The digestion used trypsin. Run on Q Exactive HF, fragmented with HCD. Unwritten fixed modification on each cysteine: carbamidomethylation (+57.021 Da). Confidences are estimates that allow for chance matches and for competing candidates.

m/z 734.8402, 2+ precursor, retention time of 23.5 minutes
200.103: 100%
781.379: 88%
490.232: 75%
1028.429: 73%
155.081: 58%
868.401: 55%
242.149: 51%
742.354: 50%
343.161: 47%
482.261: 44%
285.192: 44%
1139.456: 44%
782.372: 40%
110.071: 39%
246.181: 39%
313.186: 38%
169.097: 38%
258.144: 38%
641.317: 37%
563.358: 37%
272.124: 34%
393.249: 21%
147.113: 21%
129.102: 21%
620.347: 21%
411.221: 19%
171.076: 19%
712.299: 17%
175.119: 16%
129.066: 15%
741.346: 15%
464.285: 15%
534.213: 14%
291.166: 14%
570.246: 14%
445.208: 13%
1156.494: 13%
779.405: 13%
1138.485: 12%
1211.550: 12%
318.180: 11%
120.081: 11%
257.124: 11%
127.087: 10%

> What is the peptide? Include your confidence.
AGALQCSPSDAYTK
Estimated confidence: almost certain
Competing matches: none in contention

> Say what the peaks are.
129.066: b2
129.102: y1-H2O
147.113: y1
200.103: b3
242.149: internal GAL
272.124: internal SPS
285.192: a4
313.186: b4
411.221: y3
482.261: y4
781.379: y7
868.401: y8
1028.429: y9
1138.485: y10-H2O
1139.456: y10-NH3
1156.494: y10

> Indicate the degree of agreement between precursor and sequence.
Theoretical m/z = 734.8405, thus error = -0.4 ppm.

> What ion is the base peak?
m/z 200.103 is b3: the first 3 residues (AGA), charge 1+.